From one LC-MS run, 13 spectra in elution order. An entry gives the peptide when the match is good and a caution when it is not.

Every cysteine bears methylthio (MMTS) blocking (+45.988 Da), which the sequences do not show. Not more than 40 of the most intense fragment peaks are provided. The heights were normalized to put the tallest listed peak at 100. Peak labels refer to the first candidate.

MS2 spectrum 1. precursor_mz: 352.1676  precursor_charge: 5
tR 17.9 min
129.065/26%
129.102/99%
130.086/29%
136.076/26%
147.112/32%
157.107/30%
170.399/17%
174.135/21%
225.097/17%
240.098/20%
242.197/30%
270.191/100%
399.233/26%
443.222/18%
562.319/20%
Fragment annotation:
147.112 → y1 +K
443.222 → y7²⁺
270.191 → b2 +RL
399.233 → b3 +E
129.102 → y1-H2O
130.086 → y1-NH3
242.197 → a2
225.097 → int(SH)
Candidate: RLEEDNDEEQSHKK 90%
Bond coverage: 4 of 13; Observed mass: 1755.802 Da

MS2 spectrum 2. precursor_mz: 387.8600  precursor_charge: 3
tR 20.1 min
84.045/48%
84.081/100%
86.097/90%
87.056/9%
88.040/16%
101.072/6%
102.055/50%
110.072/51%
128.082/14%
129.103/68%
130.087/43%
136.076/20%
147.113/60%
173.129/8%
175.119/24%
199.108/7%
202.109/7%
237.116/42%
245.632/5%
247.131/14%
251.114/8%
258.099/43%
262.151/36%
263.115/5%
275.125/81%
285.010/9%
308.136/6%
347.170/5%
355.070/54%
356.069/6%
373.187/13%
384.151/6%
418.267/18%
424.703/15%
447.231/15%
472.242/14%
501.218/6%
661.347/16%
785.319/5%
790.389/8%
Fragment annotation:
147.113 → y1 +K
418.267 → y4 +ASI
661.347 → y6 +NE
790.389 → y7 +E
275.125 → b2 +HH
501.218 → b4 +PE
251.114 → b4²⁺
308.136 → b5²⁺ +N
129.103 → y1-H2O
130.087 → y1-NH3
247.131 → a2
84.045 → immonium E-H2O
84.081 → immonium K-NH3
86.097 → immonium L/I
87.056 → immonium N
102.055 → immonium E
110.072 → immonium H
Candidate: HHPENEASIK 99%
Bond coverage: 6 of 9; Observed mass: 1160.558 Da

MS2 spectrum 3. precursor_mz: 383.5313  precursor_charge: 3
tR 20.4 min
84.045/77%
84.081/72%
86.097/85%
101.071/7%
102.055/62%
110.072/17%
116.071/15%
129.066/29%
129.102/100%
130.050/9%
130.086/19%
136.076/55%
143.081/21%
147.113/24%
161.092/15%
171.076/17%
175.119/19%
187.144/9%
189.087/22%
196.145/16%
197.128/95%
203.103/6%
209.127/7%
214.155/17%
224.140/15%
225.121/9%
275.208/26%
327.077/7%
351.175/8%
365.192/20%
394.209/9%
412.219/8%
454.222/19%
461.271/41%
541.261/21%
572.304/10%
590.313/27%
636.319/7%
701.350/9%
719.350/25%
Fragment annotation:
147.113 → y1 +K
275.208 → y2 +K
461.271 → y4 +GE
590.313 → y5 +E
719.350 → y6 +E
454.222 → y8²⁺ +ST
129.102 → y1-H2O
130.086 → y1-NH3
572.304 → y5-H2O
701.350 → y6-H2O
351.175 → y6-H2O²⁺
224.140 → b2-H2O
225.121 → b2-NH3
412.219 → b4-H2O
541.261 → b5-H2O
101.071 → a1
214.155 → a2
84.045 → immonium E-H2O
84.081 → immonium K-NH3
86.097 → immonium L/I
102.055 → immonium E
Candidate: QISTEEGEKK 99%
Bond coverage: 6 of 9; Observed mass: 1147.572 Da

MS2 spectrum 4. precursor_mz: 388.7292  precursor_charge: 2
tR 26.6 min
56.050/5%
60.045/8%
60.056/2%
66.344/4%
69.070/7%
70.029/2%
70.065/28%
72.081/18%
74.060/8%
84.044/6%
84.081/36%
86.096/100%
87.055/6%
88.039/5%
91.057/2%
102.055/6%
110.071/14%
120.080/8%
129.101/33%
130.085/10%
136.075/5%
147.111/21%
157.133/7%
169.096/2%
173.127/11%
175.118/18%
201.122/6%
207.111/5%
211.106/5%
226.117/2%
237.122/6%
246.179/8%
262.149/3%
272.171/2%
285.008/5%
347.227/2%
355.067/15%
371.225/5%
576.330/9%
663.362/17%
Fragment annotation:
147.111 → y1 +K
246.179 → y2 +V
347.227 → y3 +T
576.330 → y6 +SAA
663.362 → y7 +S
201.122 → b2 +IS
129.101 → y1-H2O
130.085 → y1-NH3
173.127 → a2
60.045 → immonium S
72.081 → immonium V
74.060 → immonium T
84.081 → immonium K-NH3
86.096 → immonium L/I
Candidate: ISSAATVK 98%
Bond coverage: 5 of 7; Observed mass: 775.444 Da

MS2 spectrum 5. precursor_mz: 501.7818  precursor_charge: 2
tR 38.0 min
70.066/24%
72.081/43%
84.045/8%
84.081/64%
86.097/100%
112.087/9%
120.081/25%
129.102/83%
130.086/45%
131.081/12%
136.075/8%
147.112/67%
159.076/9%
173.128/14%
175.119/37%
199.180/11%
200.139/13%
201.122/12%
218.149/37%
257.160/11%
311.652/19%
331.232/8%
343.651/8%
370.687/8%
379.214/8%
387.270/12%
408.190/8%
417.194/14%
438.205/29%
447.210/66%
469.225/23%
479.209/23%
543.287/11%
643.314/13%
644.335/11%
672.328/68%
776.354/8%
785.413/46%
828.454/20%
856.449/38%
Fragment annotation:
147.112 → y1 +K
218.149 → y2 +A
331.232 → y3 +I
159.076 → b2 +SA
543.287 → b5 +IRD
672.328 → b6 +E
785.413 → b7 +I
856.449 → b8 +A
129.102 → y1-H2O
130.086 → y1-NH3
200.139 → y2-H2O
201.122 → y2-NH3
131.081 → a2
644.335 → a6
828.454 → a8
84.045 → immonium E-H2O
84.081 → immonium K-NH3
86.097 → immonium L/I
112.087 → immonium R-NH3
Candidate: SAIRDEIAK 70% / REKEEIAK 30%
Observed mass: 1001.549 Da

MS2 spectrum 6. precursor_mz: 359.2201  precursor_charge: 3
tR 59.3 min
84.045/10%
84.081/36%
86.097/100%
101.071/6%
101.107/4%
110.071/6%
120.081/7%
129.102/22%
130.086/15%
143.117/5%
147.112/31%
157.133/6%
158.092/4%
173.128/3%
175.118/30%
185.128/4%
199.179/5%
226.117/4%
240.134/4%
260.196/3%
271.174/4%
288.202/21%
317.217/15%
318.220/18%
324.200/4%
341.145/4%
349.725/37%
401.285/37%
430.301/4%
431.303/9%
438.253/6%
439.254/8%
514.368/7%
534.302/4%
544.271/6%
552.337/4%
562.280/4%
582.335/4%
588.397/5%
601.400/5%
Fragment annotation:
175.118 → y1 +R
288.202 → y2 +L
401.285 → y3 +L
514.368 → y4 +L
601.400 → y5 +S
562.280 → b6
158.092 → y1-NH3
271.174 → y2-NH3
544.271 → b6-H2O
101.107 → a1
84.081 → immonium K-NH3
86.097 → immonium L/I
Candidate: KSTASSLLLR 99%
Bond coverage: 5 of 9; Observed mass: 1074.638 Da

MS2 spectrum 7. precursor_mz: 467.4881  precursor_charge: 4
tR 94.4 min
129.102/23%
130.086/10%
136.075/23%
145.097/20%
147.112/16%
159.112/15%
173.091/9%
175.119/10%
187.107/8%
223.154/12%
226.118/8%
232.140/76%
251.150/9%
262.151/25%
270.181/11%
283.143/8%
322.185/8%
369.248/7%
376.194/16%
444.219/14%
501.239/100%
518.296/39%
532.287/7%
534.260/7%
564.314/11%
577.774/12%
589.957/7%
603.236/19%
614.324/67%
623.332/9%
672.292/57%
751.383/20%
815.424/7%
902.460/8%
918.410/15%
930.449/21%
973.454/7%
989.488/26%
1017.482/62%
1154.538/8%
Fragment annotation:
175.119 → y1 +R
232.140 → y2 +G
444.219 → y4 +PD
501.239 → y5 +G
614.324 → y6 +I
751.383 → y7 +H
376.194 → y7²⁺
589.957 → y16³⁺
187.107 → b2 +VS
1017.482 → b9
159.112 → a2
989.488 → a9
223.154 → int(HI-CO)
251.150 → int(HI)
Candidate: VSDCVRPITVHIGPDGR 99%
Bond coverage: 9 of 16; Observed mass: 1865.923 Da

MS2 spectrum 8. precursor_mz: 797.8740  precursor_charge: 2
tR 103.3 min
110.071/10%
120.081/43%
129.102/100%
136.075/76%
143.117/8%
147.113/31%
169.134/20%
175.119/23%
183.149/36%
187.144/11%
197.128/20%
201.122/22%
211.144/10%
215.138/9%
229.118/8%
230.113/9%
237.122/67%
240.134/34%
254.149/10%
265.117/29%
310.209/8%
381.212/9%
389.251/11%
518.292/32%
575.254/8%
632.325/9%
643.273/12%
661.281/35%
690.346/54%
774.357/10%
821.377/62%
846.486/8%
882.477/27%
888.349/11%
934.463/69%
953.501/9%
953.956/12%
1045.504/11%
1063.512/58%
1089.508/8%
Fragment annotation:
175.119 → y1 +R
389.251 → y3 +LT
518.292 → y4 +E
690.346 → y6 +GD
821.377 → y7 +M
934.463 → y8 +L
1063.512 → y9 +E
661.281 → b5
774.357 → b6 +L
1045.504 → y9-H2O
643.273 → b5-H2O
187.144 → int(LT-CO)
197.128 → int(LT-H2O)
215.138 → int(LT)
136.075 → immonium Y
Candidate: [Gln->pyro-Glu]-QYEKELMGDELTR 99%
Bond coverage: 7 of 12; Observed mass: 1593.733 Da

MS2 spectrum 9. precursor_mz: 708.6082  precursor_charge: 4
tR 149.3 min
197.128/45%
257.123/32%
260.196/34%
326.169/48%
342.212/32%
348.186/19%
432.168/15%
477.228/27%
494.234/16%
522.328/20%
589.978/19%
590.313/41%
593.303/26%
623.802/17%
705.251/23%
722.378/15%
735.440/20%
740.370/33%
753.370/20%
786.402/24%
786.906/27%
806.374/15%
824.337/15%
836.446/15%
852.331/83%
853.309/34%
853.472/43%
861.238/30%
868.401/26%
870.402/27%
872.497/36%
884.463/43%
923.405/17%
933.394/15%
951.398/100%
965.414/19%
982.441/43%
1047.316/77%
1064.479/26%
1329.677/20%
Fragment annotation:
260.196 → y2 +IK
522.328 → y4 +YV
735.440 → y6 +NV
872.497 → y7 +H
1329.677 → y11
786.402 → y13²⁺ +EI
884.463 → y15²⁺ +PV
589.978 → y15³⁺
432.168 → b3 +YMH
852.331 → b7
951.398 → b8 +V
1064.479 → b9 +L
933.394 → b8-H2O
824.337 → a7
923.405 → a8
326.169 → int(PVE)
786.906 → y13²⁺ M+1
Candidate: YMHSADFVLPVEIDDQVHNVYVIK 90%
Bond coverage: 10 of 23; Observed mass: 2830.404 Da
Probably co-isolated: AGVHEVFLICSSHANQINDYIENSK (4+, m/z 709.33): y3 348.186, y4 477.228, b5 494.234, y5 590.313, b6 593.303, b7 740.370, y6 753.370, y7 868.401, y8 982.441

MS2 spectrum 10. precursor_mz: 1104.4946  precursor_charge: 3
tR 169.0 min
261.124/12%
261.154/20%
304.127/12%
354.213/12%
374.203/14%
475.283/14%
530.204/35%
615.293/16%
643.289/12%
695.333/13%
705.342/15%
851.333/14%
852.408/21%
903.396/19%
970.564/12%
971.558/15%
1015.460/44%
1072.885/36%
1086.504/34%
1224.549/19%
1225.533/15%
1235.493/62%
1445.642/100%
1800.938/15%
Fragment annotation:
261.154 → y2 +NK
475.283 → y4 +TL
705.342 → y6 +DD
852.408 → y7 +F
1015.460 → y8 +Y
1086.504 → y9 +A
1235.493 → y10 +C
1445.642 → y12 +PI
530.204 → b5
643.289 → b6 +L
903.396 → b8 +PY
615.293 → a6
261.124 → int(PY)
374.203 → int(LPY)
695.333 → int(PYIGTY)
Candidate: LDEDGLPYIGTYVEEGDPICAYFDDTLNK 90%
Bond coverage: 11 of 28; Observed mass: 3310.462 Da

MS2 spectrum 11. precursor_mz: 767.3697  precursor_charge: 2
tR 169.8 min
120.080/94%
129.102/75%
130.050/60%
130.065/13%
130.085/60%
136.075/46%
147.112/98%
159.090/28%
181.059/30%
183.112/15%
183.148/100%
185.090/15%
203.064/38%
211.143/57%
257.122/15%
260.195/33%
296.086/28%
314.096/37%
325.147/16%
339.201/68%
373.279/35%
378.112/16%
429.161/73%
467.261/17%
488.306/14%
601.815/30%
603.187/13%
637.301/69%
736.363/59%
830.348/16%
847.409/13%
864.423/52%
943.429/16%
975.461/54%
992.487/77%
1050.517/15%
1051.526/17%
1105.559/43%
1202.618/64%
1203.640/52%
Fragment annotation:
147.112 → y1 +K
260.195 → y2 +I
373.279 → y3 +L
488.306 → y4 +D
637.301 → y5 +C
736.363 → y6 +V
864.423 → y7 +Q
992.487 → y8 +Q
1105.559 → y9 +L
1202.618 → y10 +P
601.815 → y10²⁺
130.050 → b1 +[Acetyl]-S
429.161 → b4 +SDP
129.102 → y1-H2O
130.085 → y1-NH3
847.409 → y7-NH3
975.461 → y8-NH3
314.096 → b3-H2O
183.148 → int(PL-CO)
203.064 → int(SD)
211.143 → int(PL)
257.122 → int(QQ)
339.201 → int(PLQ)
378.112 → int(CDL)
467.261 → int(PLQQ)
Candidate: [Acetyl]-SSDPLQQVCDLIK 99%
Bond coverage: 11 of 12; Observed mass: 1532.725 Da

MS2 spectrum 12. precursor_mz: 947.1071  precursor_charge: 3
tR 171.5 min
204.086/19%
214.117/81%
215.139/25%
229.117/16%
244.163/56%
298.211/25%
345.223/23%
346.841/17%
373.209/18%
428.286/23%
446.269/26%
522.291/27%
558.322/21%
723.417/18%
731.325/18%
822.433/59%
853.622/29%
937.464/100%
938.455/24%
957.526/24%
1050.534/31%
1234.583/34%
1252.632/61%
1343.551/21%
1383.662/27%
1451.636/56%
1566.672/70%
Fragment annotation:
522.291 → y4
822.433 → y7 +TAQ
937.464 → y8 +D
1050.534 → y9 +L
1252.632 → y11 +TT
1383.662 → y12 +M
298.211 → b3 +ALI
1343.551 → b12
Candidate: ALICEYSSSLDDIMTTLDTAQEFVK 90%
Bond coverage: 8 of 24; Observed mass: 2838.299 Da

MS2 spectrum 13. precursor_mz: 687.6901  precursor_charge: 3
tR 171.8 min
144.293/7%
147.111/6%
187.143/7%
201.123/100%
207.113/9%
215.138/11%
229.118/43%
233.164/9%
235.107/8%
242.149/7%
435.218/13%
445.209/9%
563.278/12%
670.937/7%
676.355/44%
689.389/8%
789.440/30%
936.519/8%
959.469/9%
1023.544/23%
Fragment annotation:
147.111 → y1 +K
435.218 → y4 +NSS
563.278 → y5 +Q
676.355 → y6 +L
789.440 → y7 +I
936.519 → y8 +F
1023.544 → y9 +S
229.118 → b2 +DI
689.389 → b6
201.123 → a2
207.113 → int(SF-CO)
235.107 → int(SF)
242.149 → int(LQ)
Candidate: DIISFIDAYSFILQNSSK 99%
Bond coverage: 9 of 17; Observed mass: 2060.048 Da

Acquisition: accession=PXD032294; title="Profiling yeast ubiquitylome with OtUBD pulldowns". Source species: Saccharomyces cerevisiae. Conditions of this sample: material: whole cell lysate, affinity pulldown eluate; medium: YPD; time: mid-exponential phase. For digestion, trypsin was used. The mass spectrometer was Q Exactive.